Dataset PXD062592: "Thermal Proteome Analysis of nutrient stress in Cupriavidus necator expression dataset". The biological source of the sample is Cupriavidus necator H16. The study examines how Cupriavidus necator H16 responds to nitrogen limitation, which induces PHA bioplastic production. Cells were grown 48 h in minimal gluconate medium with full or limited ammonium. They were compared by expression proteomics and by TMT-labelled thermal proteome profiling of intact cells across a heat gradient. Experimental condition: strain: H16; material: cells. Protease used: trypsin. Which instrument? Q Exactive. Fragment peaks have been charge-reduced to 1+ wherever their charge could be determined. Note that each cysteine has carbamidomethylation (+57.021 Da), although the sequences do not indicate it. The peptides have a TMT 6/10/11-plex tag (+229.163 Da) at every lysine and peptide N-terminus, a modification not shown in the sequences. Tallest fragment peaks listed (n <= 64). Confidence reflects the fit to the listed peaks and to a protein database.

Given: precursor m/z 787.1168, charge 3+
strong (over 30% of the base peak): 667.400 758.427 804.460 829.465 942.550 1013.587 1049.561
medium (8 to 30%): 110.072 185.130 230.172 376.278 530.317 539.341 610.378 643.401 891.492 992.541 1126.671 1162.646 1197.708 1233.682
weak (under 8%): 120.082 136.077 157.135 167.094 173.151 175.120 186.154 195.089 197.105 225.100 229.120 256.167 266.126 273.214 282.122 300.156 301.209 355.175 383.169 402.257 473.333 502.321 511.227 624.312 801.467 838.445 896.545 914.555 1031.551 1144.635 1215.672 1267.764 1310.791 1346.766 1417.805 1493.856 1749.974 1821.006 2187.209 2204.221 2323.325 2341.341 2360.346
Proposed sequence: ATQLDALAIAIGTSHGAYK (confidence 99%)
PTMs: only the fixed ones
Mass error: -1.2 ppm
Matched intensity: 94%
Bond coverage: 18 of 18
Precursor neutral mass: 2358.329 Da
Fragment matches: 110.072 [imm H], 136.077 [imm Y], 157.135 [int(AL-CO)], 167.094 [int(HG-CO)], 185.130 [int(AL)], 195.089 [int(HG)], 197.105 [int(SH-CO)], 225.100 [int(SH)], 229.120 [int(LD)], 230.172 [tag ion], 256.167 [int(ALA)], 266.126 [int(HGA)], 273.214 [a1], 282.122 [int(SHG)], 300.156 [int(LDA)], 301.209 [b1], 376.278 [y1], 383.169 [int(GTSH)], 402.257 [b2], 502.321 [a3], 530.317 [b3], 539.341 [y2], 610.378 [y3], 643.401 [b4], 667.400 [y4], 758.427 [b5], 801.467 [y14^2], 804.460 [y5], 829.465 [b6], 891.492 [y6], 914.555 [a7], 942.550 [b7], 992.541 [y7], 1013.587 [b8], 1031.551 [y8-H2O], 1049.561 [y8], 1126.671 [b9], 1144.635 [y9-H2O], 1162.646 [y9], 1197.708 [b10], 1215.672 [y10-H2O], 1233.682 [y10], 1310.791 [b11], 1346.766 [y11], 1417.805 [y12], 1749.974 [b16], 1821.006 [b17]